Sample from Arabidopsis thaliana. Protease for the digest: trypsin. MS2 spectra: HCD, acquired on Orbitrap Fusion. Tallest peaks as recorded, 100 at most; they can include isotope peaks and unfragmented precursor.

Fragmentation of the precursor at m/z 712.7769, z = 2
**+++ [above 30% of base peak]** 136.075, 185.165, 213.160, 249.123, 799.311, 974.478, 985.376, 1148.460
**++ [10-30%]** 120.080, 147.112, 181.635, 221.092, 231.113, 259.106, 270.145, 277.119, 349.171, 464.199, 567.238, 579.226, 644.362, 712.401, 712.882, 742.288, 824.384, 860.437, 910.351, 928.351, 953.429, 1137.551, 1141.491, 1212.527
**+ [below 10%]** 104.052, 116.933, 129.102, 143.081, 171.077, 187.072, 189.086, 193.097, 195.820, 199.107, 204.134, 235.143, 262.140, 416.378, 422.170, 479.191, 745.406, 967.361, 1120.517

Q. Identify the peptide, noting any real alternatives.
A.
1. EFYGEGYDDSDK, confident, 99%

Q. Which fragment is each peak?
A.
  120.080 imm. F
  129.102 y1-H2O
  136.075 imm. Y
  147.112 y1
  187.072 GE internal
  193.097 YG-CO internal
  221.092 YG internal
  249.123 a2
  259.106 b2-H2O
  262.140 y2
  277.119 b2
  349.171 y3
  422.170 b3-H2O
  464.199 y4
  479.191 b4-H2O
  579.226 y5
  742.288 y6
  799.311 y7
  910.351 y8-H2O
  928.351 y8
  967.361 y9-H2O
  985.376 y9

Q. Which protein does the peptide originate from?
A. UDP-D-apiose/UDP-D-xylose synthase 1 (AXS1, Q9ZUY6), residues 329 to 340 (not unique: other genes encoding it, 3).

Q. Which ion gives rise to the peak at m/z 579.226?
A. m/z 579.226, ion y5, the last 5 residues (DDSDK), charge 1+.

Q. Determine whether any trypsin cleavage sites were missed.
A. The peptide contains none.